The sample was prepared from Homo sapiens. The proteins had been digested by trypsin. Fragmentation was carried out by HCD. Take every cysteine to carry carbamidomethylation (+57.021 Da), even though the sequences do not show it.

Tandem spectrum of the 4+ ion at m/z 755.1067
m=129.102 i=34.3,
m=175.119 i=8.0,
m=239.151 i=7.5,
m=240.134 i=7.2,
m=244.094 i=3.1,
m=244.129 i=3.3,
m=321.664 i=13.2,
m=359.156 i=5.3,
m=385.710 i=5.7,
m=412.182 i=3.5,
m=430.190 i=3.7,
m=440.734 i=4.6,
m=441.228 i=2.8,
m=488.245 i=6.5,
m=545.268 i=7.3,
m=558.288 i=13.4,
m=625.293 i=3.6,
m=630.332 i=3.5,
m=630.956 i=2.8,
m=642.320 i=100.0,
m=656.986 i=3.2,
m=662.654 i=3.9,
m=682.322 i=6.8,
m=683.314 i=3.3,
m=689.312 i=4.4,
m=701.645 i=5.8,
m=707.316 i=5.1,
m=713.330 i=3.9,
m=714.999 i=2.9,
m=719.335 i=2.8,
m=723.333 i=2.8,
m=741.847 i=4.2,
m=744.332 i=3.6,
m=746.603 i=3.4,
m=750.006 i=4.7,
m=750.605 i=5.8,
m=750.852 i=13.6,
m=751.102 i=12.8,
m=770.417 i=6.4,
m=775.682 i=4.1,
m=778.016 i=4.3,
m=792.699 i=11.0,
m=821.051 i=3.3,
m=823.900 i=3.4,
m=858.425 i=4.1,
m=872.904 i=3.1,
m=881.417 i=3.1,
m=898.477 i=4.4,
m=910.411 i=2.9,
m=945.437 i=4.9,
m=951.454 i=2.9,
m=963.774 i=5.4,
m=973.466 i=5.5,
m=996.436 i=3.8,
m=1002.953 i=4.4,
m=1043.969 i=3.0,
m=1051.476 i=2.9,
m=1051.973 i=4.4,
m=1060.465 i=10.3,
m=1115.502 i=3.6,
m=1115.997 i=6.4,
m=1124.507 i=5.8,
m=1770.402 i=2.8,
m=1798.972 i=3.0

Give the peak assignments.
m/z 642.320: y6
m/z 750.852: precursor-NH3(4+)
m/z 558.288: b5
m/z 321.664: y6(2+)
m/z 751.102: precursor-NH3(4+) iso1
m/z 792.699: b22(3+)
m/z 1060.465: b20(2+)
m/z 175.119: y1
m/z 545.268: y5
m/z 682.322: y19(3+)
m/z 488.245: y4
m/z 770.417: y7
m/z 1115.997: b21-NH3(2+)
m/z 750.605: precursor-H2O(4+)
m/z 1124.507: b21(2+)
m/z 385.710: y7(2+)
m/z 973.466: b9
m/z 963.774: y27(3+)
m/z 359.156: b3
m/z 707.316: b20(3+)
m/z 945.437: b18(2+)
m/z 750.006: b21(3+)
m/z 440.734: y8-H2O(2+)
m/z 1002.953: b19(2+)
m/z 898.477: y8
m/z 1051.973: b20-NH3(2+)
m/z 778.016: y22(3+)
m/z 741.847: y13-NH3(2+)
m/z 858.425: b8
m/z 430.190: b4
m/z 625.293: y6-NH3
m/z 1115.502: b21-H2O(2+)
m/z 412.182: b4-H2O
m/z 823.900: b16(2+)
m/z 244.129: b2
m/z 881.417: b17(2+)
m/z 872.904: b17-NH3(2+)
m/z 244.094: int DQ
m/z 1051.476: b20-H2O(2+)
m/z 441.228: y8-NH3(2+)

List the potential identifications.
KDDAKKGDDGSGEKSKDQDDQKPGPSER, firm, 99%

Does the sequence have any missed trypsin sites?
Count: 5. Location: after K1, K5, K6, K14 and K16.

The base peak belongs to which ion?
The ion y6 gives the peak at m/z 642.320; it corresponds to the last 6 residues (PGPSER), charge 1+.

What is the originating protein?
Scaffold attachment factor B1 (SAFB, Q15424), residues 522 to 549.